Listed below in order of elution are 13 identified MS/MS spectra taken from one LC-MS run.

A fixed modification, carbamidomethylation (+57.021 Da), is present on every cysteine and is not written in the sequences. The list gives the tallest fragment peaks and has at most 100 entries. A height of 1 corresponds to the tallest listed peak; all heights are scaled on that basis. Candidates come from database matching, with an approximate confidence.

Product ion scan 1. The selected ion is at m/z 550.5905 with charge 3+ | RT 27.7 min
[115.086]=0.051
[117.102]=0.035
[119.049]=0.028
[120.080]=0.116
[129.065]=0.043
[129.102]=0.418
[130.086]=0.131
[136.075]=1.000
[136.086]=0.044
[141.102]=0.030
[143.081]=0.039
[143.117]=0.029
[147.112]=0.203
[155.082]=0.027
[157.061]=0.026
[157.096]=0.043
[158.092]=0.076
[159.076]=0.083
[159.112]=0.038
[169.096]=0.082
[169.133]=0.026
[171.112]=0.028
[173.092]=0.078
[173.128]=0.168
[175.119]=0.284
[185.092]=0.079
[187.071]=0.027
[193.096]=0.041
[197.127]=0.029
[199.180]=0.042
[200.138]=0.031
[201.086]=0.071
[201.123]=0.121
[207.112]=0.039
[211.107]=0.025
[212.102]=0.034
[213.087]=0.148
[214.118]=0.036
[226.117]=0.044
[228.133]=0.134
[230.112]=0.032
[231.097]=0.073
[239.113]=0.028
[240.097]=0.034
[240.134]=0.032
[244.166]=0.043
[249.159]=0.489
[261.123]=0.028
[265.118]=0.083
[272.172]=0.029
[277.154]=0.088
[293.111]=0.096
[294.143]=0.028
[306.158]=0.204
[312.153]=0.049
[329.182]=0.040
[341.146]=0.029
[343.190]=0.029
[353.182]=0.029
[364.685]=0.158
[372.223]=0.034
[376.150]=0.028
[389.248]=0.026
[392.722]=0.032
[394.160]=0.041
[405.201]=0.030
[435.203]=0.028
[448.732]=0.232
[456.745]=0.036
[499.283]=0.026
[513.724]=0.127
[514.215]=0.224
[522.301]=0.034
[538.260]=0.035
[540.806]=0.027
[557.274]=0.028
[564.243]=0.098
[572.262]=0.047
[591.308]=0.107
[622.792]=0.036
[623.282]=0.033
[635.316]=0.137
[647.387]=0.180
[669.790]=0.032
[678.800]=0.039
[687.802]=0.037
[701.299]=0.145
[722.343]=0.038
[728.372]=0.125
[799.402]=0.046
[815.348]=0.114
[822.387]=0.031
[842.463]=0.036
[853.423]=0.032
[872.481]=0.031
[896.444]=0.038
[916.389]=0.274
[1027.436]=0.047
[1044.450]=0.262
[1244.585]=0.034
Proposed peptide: LYETVQTNHEEMR, probability 99%
Ions assigned:
ion	m/z
immonium Y	136.075
y1-17	158.092
int TV-28	173.128
y1	175.119
int VQ-28	200.138
int TV	201.123
int QT-18	212.102
int ET-18	213.087
int VQ	228.133
int QT	230.112
int ET	231.097
a2	249.159
int YE-28	265.118
b2	277.154
int YE	293.111
y2	306.158
int TVQ	329.182
int YET-18	376.150
int YET	394.160
y3	435.203
y8-18^2	513.724
y8-17^2	514.215
y4	564.243
y9^2	572.262
y10^2	622.792
y11-17^2	678.800
y5	701.299
y6	815.348
y7	916.389
y8-17	1027.436
y8	1044.450
y10	1244.585

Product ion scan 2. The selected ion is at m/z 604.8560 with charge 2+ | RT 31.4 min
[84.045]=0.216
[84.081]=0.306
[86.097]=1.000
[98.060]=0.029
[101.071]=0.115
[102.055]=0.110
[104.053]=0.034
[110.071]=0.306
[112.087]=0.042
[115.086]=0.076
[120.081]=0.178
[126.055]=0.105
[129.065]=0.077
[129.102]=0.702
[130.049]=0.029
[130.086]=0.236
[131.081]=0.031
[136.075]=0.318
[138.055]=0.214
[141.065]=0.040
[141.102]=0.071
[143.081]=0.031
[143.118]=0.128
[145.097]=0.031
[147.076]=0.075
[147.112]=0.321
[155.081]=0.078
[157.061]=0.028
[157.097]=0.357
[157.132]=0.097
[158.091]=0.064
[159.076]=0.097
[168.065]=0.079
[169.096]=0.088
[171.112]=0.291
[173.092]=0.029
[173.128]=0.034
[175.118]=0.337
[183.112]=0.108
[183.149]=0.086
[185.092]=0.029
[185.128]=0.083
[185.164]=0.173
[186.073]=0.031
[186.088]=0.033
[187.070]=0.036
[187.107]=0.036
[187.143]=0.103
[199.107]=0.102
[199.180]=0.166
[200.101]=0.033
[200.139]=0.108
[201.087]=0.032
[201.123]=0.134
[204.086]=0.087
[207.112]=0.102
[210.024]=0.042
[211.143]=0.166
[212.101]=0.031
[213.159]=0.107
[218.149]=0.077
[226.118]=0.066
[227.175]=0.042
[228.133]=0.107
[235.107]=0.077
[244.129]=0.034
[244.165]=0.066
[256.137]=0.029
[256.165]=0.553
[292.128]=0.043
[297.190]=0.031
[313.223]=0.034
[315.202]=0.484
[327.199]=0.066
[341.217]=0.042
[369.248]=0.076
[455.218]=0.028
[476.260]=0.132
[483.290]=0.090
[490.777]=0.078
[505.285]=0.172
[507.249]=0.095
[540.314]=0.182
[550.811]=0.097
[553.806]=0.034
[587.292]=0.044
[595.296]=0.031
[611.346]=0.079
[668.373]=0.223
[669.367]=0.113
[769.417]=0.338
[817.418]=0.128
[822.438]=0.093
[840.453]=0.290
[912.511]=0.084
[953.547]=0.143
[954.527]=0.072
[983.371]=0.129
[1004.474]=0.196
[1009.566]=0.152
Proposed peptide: GVVLATGAGPAPAK, probability 90%
Ions assigned:
ion	m/z
immonium K-17	84.081
immonium L/I	86.097
int GA-28	101.071
int GA	129.065
a2	129.102
y1-17	130.086
int TG-28	131.081
int TG-18	141.065
int PA-28	141.102
int AT-28	145.097
y1	147.112
int GP	155.081
b2	157.097
int LA-28	157.132
int TG	159.076
int PA	169.096
int AT	173.092
int LA	185.128
int VL-28	185.164
int GAG	186.088
y2-18	200.139
y2-17	201.123
int VL	213.159
y2	218.149
int AGP	226.118
b3	256.165
y3-18	297.190
y3	315.202
b4	369.248
y5	483.290
y6	540.314
y7	611.346
y8	668.373
y9	769.417
y10-18	822.438
y10	840.453

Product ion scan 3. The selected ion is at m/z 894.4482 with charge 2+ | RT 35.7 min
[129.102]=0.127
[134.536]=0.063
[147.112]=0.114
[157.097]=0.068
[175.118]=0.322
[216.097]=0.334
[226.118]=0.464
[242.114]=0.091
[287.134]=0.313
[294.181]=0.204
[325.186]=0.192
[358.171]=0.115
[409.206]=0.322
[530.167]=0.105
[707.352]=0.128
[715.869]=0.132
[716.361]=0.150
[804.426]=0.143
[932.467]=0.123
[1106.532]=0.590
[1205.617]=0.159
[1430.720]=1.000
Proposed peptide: SGAAAPQVSSGAISTVNDR, probability 90%
Ions assigned:
ion	m/z
y1	175.118
b3	216.097
int PQ	226.118
b4	287.134
int PQV	325.186
b5	358.171
y14-17^2	707.352
y14^2	715.869
y7	804.426
y9	932.467
y11	1106.532
y12	1205.617
y14	1430.720

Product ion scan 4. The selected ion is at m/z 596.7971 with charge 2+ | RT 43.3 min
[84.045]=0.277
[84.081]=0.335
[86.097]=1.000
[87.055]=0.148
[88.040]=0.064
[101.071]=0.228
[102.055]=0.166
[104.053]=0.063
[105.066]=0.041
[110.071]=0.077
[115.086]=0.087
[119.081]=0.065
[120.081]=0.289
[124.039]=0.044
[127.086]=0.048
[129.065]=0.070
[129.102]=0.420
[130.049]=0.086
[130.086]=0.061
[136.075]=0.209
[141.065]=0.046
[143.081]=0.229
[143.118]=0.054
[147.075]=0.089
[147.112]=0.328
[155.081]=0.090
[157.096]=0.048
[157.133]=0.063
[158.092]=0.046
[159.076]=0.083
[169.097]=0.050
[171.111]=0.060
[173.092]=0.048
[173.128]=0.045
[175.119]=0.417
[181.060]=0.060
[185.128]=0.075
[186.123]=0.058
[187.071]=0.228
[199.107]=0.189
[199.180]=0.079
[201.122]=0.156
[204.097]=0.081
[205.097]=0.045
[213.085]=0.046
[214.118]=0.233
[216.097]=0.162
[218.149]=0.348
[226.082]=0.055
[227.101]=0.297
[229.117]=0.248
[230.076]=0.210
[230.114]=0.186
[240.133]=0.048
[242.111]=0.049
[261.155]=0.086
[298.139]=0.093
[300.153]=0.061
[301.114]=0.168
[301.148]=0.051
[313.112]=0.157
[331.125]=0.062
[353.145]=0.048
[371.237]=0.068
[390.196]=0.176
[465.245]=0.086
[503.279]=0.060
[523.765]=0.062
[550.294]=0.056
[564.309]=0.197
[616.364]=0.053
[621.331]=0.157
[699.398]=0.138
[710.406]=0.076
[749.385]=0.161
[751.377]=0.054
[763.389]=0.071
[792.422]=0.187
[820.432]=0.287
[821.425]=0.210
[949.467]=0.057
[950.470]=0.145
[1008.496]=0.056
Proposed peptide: DNTVM(+15.99)LLGDAK, probability 99%
Ions assigned:
ion	m/z
immonium K-17	84.081
immonium L/I	86.097
immonium N	87.055
a1	88.040
immonium M	104.053
y1-18	129.102
y1-17	130.086
y1	147.112
y2-17	201.122
y2	218.149
b2	230.076
b3-18	313.112
b3	331.125
y4	390.196
y5	503.279
y6	616.364
y7-64	699.398

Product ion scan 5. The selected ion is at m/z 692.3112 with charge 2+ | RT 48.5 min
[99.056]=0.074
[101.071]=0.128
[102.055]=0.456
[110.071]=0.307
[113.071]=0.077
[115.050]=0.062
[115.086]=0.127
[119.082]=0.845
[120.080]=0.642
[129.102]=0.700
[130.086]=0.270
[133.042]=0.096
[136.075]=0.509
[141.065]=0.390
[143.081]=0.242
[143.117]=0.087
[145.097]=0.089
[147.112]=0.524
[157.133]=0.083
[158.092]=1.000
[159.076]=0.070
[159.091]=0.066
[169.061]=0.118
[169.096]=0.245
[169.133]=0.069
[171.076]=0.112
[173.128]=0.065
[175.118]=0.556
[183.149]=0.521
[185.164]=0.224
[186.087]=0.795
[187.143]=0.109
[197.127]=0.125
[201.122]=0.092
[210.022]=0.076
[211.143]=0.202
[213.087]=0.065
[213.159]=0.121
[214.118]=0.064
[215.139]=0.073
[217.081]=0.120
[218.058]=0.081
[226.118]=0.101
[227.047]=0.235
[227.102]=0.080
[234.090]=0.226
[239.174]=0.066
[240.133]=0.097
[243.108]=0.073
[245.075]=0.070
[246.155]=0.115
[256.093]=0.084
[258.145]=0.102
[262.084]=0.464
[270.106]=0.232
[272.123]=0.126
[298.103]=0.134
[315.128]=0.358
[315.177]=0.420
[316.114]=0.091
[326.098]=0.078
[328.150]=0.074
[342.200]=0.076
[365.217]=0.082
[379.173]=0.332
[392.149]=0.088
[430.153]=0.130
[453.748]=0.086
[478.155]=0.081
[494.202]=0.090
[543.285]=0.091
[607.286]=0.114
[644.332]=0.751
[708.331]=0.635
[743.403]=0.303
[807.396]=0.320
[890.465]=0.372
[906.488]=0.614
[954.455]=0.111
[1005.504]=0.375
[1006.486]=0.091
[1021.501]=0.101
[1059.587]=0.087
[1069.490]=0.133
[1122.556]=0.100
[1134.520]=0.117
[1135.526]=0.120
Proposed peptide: NAEDFVTIDGM(+15.99)R, probability 99%
Ions assigned:
ion	m/z
immonium E	102.055
immonium F	120.080
a2	158.092
b2-17	169.061
y1	175.118
b2	186.087
b3-17	298.103
b3	315.128
y3-64	315.177
int AED	316.114
y3	379.173
b4	430.153
y4	494.202
y5-64	543.285
y5	607.286
y6-64	644.332
y6	708.331
y7-64	743.403
y7	807.396
y8-64	890.465
y8	954.455
y9	1069.490

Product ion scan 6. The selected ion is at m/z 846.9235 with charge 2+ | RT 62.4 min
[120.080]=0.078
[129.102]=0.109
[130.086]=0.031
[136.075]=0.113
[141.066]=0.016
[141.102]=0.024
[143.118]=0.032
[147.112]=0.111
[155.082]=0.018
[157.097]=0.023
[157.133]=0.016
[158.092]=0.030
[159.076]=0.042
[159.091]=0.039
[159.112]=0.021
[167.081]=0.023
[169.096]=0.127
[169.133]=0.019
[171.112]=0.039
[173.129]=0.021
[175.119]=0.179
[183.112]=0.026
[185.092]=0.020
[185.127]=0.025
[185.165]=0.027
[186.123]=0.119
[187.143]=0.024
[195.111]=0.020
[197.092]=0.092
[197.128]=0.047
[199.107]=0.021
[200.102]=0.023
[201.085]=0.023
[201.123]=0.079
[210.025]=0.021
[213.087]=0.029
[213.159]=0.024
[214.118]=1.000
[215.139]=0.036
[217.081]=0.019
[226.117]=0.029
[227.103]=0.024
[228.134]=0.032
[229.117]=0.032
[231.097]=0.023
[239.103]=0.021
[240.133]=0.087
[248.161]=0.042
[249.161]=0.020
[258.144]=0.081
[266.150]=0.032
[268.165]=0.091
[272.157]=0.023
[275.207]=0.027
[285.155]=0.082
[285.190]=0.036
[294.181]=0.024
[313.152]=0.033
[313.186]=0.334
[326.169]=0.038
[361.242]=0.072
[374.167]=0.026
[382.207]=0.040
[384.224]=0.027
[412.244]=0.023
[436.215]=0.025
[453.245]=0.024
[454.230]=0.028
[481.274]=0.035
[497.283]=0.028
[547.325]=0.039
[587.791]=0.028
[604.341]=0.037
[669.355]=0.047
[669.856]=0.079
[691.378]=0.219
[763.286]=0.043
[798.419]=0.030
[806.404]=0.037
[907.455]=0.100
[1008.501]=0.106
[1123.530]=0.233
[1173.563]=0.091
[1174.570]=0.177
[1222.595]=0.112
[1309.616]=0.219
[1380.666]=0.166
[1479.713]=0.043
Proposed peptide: VNVASVDTTDSGWLTK, probability 99%
Ions assigned:
ion	m/z
y1-18	129.102
y1-17	130.086
int AS-18	141.066
int VA-28	143.118
y1	147.112
int AS	159.076
immonium W	159.091
int VA	171.112
a2	186.123
int LT-28	187.143
b2-17	197.092
int LT-18	197.128
b2	214.118
int LT	215.139
int DT	217.081
int VAS-18	240.133
y2	248.161
int VAS	258.144
int NVA	285.155
a3	285.190
b3	313.186
y3	361.242
b4	384.224
b5-18	453.245
y8^2	454.230
y4	547.325
y5	604.341
y6	691.378
y7	806.404
y8	907.455
y9	1008.501
y10	1123.530
y11	1222.595
y12	1309.616
y13	1380.666
y14	1479.713

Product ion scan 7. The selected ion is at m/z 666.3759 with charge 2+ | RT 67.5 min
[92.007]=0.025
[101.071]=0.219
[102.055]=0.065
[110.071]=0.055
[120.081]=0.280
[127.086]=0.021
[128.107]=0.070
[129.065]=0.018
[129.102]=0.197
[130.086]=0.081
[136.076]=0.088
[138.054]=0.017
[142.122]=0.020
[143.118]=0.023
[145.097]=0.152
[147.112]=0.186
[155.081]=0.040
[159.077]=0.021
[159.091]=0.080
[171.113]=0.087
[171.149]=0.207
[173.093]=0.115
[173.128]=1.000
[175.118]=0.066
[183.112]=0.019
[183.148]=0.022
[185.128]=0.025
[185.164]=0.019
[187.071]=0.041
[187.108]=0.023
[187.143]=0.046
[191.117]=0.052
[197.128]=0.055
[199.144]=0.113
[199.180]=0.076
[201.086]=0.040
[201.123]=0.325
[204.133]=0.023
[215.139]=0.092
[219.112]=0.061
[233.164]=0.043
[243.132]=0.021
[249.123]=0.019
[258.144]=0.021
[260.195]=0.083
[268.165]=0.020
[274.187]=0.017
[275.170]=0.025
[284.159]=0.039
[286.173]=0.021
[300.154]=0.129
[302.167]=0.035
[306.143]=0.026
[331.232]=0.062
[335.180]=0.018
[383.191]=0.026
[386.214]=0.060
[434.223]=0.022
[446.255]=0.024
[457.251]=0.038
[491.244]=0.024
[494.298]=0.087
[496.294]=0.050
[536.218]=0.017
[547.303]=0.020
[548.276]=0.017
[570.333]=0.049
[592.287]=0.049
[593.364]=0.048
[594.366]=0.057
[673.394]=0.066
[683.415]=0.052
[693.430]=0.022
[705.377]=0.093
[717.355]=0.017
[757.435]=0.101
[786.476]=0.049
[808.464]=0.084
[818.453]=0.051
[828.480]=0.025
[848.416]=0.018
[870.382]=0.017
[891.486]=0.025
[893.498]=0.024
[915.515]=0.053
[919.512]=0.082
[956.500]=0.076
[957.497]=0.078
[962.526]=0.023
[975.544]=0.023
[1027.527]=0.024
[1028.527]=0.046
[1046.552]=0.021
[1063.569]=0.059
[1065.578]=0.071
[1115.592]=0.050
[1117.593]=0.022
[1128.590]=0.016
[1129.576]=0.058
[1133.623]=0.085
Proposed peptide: LGELTILTTDAGK, probability 90%
Ions assigned:
ion	m/z
immonium E	102.055
y1-18	129.102
y1-17	130.086
a2	143.118
y1	147.112
b2	171.113
y2-17	187.108
y2	204.133
y3-17	258.144
y3	275.170
b3	300.154
y5	491.244
y6	592.287
y7	705.377
y8	818.453
y9	919.512

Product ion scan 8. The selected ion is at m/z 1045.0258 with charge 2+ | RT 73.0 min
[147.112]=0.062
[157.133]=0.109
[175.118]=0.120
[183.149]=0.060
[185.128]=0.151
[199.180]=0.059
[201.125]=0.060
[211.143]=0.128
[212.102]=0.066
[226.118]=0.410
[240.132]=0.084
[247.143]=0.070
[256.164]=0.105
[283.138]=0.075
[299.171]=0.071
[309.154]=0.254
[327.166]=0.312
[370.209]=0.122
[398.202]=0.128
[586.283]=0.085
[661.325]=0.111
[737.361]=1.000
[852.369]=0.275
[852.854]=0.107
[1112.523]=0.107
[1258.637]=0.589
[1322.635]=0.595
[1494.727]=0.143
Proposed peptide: IAANPQTAPLLM(+15.99)DPSFMQK, probability 90%
Ions assigned:
ion	m/z
y1	147.112
a2	157.133
int PL-28	183.149
b2	185.128
int PL	211.143
int NP	212.102
int PQ	226.118
b3	256.164
int ANP	283.138
int PQT-18	309.154
int PQT	327.166
b4	370.209
int PQTA	398.202
int PLLM(+15.99)D	586.283
y6	737.361
y9	1112.523
y11-64	1258.637
y11	1322.635
y13	1494.727

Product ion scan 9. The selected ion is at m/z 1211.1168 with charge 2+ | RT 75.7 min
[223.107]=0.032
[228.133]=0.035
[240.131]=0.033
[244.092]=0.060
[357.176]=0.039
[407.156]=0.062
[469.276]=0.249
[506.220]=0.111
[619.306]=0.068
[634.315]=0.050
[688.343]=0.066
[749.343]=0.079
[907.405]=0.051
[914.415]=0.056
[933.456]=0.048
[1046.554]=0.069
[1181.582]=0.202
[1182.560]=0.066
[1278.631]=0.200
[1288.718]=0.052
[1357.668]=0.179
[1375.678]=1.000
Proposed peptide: INEYVISNIPPGPLGDDGTPGPAK, probability 90%
Ions assigned:
ion	m/z
b2	228.133
int NE	244.092
b3	357.176
int NEY	407.156
y5	469.276
int NEYV	506.220
b5	619.306
y15^2	688.343
y10	914.415
b8	933.456
b9	1046.554
y13	1181.582
y14	1278.631
y15-18	1357.668
y15	1375.678

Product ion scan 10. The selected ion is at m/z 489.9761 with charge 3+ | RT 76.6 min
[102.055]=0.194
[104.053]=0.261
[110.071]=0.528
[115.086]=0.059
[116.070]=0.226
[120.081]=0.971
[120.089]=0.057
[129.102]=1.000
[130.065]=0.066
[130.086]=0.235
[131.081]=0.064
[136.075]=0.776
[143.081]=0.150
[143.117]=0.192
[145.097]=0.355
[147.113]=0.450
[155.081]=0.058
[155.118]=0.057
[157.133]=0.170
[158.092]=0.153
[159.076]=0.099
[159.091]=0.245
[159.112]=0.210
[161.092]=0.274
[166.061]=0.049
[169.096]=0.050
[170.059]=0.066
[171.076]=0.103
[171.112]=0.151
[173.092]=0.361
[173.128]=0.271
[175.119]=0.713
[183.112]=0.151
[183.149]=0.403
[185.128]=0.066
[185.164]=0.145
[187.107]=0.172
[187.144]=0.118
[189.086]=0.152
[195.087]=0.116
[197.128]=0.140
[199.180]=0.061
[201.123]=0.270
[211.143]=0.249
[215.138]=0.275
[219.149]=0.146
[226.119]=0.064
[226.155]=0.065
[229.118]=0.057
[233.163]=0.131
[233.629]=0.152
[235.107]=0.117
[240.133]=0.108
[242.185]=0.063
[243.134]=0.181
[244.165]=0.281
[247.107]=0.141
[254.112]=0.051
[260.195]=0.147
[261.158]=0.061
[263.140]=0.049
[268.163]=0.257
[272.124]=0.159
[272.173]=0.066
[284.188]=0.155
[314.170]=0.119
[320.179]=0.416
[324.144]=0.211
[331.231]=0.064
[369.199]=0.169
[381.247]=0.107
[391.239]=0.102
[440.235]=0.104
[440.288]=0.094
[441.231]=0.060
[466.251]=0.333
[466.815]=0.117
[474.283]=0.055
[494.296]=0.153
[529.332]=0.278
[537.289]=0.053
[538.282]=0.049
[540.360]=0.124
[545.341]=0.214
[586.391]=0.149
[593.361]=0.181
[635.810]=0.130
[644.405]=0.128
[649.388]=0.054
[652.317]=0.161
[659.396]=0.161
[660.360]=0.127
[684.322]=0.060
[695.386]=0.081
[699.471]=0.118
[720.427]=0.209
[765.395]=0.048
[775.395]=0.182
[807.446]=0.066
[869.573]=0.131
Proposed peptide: TSTVPLGLLTLKPK, probability 90%
Ions assigned:
ion	m/z
y1-18	129.102
y1-17	130.086
y1	147.113
a2	161.092
b2-18	171.076
b2	189.086
y2-18	226.155
y2	244.165
b3-18	272.124
y10^2	540.360
y5	586.391
y6	699.471
y8	869.573

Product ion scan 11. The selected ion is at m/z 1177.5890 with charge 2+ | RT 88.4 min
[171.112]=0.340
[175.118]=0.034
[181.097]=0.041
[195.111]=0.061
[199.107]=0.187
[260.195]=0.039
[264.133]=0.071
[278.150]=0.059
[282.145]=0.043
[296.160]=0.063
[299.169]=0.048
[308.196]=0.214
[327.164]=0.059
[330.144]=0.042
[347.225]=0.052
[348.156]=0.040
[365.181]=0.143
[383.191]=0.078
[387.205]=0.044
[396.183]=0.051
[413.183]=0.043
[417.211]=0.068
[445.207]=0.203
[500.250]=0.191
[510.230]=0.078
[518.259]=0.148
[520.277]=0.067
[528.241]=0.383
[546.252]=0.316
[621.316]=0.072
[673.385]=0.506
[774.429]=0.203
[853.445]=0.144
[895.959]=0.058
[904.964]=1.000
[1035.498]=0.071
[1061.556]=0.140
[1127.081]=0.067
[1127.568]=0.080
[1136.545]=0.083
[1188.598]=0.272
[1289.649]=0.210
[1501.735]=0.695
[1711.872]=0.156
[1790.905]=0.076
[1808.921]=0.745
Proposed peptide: TPPSYPPIPDTPWMTPTQSLK, probability 99%
Ions assigned:
ion	m/z
a2	171.112
b2-18	181.097
int PP	195.111
b2	199.107
y2	260.195
int PPS-18	264.133
b3-18	278.150
int PPS	282.145
b3	296.160
int PPI	308.196
int PTQ	327.164
int MTP	330.144
y3	347.225
int PSY	348.156
b4-18	365.181
b4	383.191
int PPSY	445.207
a5	518.259
int PPIPD	520.277
b5-18	528.241
b5	546.252
y6	673.385
y7	774.429
b8	853.445
y16-18^2	895.959
y16^2	904.964
y20^2	1127.081
y10	1188.598
y11	1289.649
y13	1501.735
y15	1711.872
y16-18	1790.905
y16	1808.921

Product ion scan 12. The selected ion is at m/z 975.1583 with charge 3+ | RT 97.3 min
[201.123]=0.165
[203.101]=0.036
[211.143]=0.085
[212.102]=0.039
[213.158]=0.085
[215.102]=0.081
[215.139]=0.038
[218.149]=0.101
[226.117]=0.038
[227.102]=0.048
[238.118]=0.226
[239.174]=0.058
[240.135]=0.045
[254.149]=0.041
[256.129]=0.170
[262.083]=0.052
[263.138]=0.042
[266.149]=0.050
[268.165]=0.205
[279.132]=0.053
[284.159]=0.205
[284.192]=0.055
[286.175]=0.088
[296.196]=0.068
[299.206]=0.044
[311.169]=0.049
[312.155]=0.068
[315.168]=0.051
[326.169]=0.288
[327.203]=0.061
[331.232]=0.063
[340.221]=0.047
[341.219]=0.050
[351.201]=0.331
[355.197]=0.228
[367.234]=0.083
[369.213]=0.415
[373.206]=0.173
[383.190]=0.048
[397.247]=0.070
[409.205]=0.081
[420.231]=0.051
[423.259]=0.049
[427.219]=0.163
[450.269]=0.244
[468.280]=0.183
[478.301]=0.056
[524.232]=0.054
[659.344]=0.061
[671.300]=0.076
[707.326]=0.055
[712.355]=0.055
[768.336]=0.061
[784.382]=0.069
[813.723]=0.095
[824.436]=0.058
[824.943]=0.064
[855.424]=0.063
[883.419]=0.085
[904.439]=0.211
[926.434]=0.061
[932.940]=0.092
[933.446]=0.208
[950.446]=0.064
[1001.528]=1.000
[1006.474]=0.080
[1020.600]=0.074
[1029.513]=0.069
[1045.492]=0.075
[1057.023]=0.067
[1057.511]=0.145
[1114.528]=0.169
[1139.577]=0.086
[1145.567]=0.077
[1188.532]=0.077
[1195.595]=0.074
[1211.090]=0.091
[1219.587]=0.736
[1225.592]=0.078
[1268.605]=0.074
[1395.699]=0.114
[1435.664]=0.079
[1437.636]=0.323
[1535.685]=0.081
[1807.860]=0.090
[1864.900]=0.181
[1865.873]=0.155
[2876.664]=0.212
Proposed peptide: IATTVPLDTFGPWEEAGHPPEAEFIAK, probability 99%
Ions assigned:
ion	m/z
y2-17	201.123
y2	218.149
b3-18	268.165
b3	286.175
int PLD	326.169
y3	331.232
b4-18	369.213
int ATTV	373.206
int PLDT	427.219
b5-18	468.280
y4	478.301
int PPEAE	524.232
int PPEAEF	671.300
y16^2	904.439
y17^2	932.940
y9	1001.528
y18^2	1006.474
y19^2	1057.023
y20^2	1114.528
y11	1195.595
y22-17^2	1211.090
y22^2	1219.587
y13	1395.699
y16	1807.860
y17	1864.900

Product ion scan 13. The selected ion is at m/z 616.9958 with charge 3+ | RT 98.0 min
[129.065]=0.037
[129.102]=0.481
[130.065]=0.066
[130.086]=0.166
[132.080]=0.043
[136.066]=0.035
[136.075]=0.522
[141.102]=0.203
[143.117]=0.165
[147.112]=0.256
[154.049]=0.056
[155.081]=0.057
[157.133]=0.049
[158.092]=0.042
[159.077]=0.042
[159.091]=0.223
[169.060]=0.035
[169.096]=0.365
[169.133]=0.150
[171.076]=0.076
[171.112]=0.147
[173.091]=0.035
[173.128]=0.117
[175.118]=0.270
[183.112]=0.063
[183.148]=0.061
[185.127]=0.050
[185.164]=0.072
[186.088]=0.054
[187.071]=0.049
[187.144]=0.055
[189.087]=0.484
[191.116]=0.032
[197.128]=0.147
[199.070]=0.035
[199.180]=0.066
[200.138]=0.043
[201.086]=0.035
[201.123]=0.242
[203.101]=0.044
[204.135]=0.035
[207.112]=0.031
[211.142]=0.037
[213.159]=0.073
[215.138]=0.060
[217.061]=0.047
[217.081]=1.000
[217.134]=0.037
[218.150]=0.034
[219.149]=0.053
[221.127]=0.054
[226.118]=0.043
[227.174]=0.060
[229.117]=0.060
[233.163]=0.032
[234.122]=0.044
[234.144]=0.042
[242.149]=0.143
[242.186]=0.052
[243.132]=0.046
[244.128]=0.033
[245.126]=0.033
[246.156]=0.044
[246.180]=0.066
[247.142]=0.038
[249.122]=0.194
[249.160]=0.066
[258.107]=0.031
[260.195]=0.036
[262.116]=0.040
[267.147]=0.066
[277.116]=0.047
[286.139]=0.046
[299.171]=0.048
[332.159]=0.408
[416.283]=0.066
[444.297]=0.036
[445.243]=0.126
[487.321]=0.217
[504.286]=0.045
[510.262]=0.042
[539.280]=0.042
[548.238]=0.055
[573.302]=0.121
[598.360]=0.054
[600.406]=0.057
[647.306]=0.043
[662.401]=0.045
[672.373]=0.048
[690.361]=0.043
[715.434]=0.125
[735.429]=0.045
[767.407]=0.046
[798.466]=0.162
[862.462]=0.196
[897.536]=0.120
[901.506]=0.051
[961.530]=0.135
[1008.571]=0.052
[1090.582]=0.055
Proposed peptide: SEVPAYLQVM(+15.99)DIAGLVK, probability 99%
Ions assigned:
ion	m/z
y1-18	129.102
y1-17	130.086
immonium Y	136.075
y1	147.112
a2	189.087
b2-18	199.070
b2	217.081
int IAG	242.149
y2	246.180
int PAY	332.159
y4	416.283
int PAYL	445.243
y5	487.321
int PAYLQ	573.302
y6	600.406
b6	647.306
y7	715.434
y14^2	767.407
y8-64	798.466
y8	862.462
y9-64	897.536
y9	961.530

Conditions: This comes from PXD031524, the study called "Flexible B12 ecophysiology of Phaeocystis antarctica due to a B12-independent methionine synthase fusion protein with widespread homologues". The analysed material came from Phaeocystis antarctica. Protein cleavage by trypsin. What were the spectra measured on? Q Exactive.